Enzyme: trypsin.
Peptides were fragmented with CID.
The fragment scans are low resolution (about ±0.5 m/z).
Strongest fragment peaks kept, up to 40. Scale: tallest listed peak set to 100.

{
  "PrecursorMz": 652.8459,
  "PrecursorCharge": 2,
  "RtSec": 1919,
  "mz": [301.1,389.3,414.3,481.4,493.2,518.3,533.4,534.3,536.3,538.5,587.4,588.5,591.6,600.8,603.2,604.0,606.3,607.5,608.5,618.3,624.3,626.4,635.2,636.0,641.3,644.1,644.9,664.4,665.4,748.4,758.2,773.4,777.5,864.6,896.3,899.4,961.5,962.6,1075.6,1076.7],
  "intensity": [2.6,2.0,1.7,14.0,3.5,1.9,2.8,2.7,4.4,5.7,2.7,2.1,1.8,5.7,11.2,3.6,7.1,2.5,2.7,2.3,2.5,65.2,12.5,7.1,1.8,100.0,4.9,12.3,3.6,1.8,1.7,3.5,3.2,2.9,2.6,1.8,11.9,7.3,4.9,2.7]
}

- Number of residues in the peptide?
  Peptide length = 11 residues.

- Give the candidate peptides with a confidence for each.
  QTNPSIQFLEK
P(correct): 0.99

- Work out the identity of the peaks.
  [(389.3, "y3"), (481.4, "y8 2+"), (518.3, "y4-H2O"), (536.3, "y4"), (538.5, "y9 2+"), (624.3, "b6-NH3"), (641.3, "b6"), (644.1, "precursor-H2O 2+"), (664.4, "y5"), (665.4, "y5 iso1"), (777.5, "y6"), (864.6, "y7"), (899.4, "b8-NH3"), (961.5, "y8"), (962.6, "y8 iso1"), (1075.6, "y9"), (1076.7, "y9 iso1")]

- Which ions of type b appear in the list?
  b6.

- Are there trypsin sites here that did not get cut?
  Count: 0.